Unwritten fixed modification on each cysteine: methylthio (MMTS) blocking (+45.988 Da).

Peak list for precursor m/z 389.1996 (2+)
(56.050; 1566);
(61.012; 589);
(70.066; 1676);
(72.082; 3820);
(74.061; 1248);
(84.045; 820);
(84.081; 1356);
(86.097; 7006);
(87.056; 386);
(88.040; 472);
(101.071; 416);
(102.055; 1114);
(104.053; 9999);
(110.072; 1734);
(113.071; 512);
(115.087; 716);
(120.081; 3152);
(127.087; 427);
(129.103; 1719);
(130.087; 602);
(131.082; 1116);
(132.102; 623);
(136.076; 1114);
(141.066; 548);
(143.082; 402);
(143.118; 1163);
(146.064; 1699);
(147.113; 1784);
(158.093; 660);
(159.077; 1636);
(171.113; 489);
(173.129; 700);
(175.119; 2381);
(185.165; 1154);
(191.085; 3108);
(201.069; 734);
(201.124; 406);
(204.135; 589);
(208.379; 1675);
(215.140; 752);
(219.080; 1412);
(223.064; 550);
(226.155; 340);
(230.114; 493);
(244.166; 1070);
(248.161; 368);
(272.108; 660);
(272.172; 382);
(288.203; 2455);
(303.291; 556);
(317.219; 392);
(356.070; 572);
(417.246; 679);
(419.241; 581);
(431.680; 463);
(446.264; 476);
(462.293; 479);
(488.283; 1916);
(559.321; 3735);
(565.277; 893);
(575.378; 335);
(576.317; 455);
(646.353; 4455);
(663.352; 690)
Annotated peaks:
175.119 y(1) +R
288.203 y(2) +L
417.246 y(3) +E
488.283 y(4) +A
559.321 y(5) +A
646.353 y(6) +S
219.080 b(2) +MS
158.093 y(1)-NH3
201.069 b(2)-H2O
272.108 b(3)-H2O
191.085 a(2)
115.087 internal-AA-CO
131.082 internal-SA-CO
141.066 internal-SA-H2O
143.082 internal-AA
159.077 internal-SA
230.114 internal-SAA
84.045 imm(E-H2O)
86.097 imm(L/I)
102.055 imm(E)
104.053 imm(M)
Match: MSAAELR [90%] or TGAEFPR [5%]
The fragments do not clearly separate these candidates.
Modified residues: none
Molecular formula: C31H56N10O11S
Error: -0.5 ppm
Explained intensity: 53%
Observed mass: 776.385 Da

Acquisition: The analysed material came from Mus musculus. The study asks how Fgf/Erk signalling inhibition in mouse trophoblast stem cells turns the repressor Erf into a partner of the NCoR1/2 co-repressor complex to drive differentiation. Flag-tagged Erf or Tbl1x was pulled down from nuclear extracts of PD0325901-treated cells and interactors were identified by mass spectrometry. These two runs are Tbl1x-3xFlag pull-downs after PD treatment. Sample conditions: strain: TSGFP trophoblast stem cell line; material: trophoblast stem cells; genotype: Tbl1x-3xFlag overexpression; treatment: PD0325901; dose: 3 µM; extract: anti-FLAG co-immunoprecipitation of nuclear extract, on-bead digest; method: Q Exactive HF. Digested with trypsin. Fragmentation mode: HCD.